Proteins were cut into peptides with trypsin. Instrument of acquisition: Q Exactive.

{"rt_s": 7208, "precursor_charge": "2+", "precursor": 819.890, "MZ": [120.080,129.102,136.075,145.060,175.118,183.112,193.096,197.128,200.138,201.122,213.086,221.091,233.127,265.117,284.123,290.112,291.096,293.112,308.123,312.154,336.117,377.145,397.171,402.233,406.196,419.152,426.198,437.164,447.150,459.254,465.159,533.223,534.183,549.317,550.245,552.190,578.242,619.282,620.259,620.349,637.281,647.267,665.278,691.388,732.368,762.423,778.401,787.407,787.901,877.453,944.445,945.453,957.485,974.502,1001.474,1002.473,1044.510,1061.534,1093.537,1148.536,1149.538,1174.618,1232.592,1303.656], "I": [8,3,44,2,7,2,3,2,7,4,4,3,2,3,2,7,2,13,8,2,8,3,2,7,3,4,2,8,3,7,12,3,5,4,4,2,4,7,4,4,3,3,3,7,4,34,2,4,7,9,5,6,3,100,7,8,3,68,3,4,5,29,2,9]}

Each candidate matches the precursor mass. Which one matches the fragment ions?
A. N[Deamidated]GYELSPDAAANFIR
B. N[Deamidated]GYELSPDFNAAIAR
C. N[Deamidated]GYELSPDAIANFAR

It's A: N[Deamidated]GYELSPDAAANFIR.

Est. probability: 98%
Fragment ions: 120.080: F immonium, 136.075: Y immonium, 145.060: a2+, 175.118: y1+, 183.112: LS-H2O internal, 193.096: GY-CO internal, 201.122: LS internal, 213.086: PD internal, 221.091: GY internal, 265.117: YE-CO internal, 284.123: PDA internal, 293.112: YE internal, 308.123: a3+, 336.117: b3+, 406.196: YEL internal, 426.198: PDAAA internal, 437.164: a4+, 447.150: b4-H2O+, 465.159: b4+, 549.317: y4+, 550.245: a5+, 578.242: b5+, 620.349: y5+, 637.281: a6+, 647.267: b6-H2O+, 665.278: b6+, 691.388: y6+, 762.423: y7+, 877.453: y8+, 957.485: y9-NH3+, 974.502: y9+, 1044.510: y10-NH3+, 1061.534: y10+, 1174.618: y11+, 1303.656: y12+